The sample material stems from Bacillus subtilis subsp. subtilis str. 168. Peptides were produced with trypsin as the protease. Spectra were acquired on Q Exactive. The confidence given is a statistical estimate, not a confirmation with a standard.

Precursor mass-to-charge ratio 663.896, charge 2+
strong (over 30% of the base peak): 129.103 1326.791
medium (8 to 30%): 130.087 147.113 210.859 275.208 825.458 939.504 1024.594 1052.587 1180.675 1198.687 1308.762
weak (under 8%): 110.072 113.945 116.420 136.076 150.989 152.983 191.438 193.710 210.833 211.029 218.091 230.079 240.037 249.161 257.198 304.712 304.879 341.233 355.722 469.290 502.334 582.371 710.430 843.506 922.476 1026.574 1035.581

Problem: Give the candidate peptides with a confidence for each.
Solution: RIAQLQDNIKK
Posterior probability: 99%

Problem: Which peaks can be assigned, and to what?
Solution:
y1: 147.113
y2: 275.208
y4: 502.334
b3: 341.233
b4: 469.290
b5: 582.371
b6: 710.430
b6 2+: 355.722
b7: 825.458
b8: 939.504
b9: 1052.587
b10: 1180.675
y1-H2O: 129.103
y1-NH3: 130.087
y2-H2O: 257.198
b8-NH3: 922.476
a9: 1024.594
precursor: 1326.791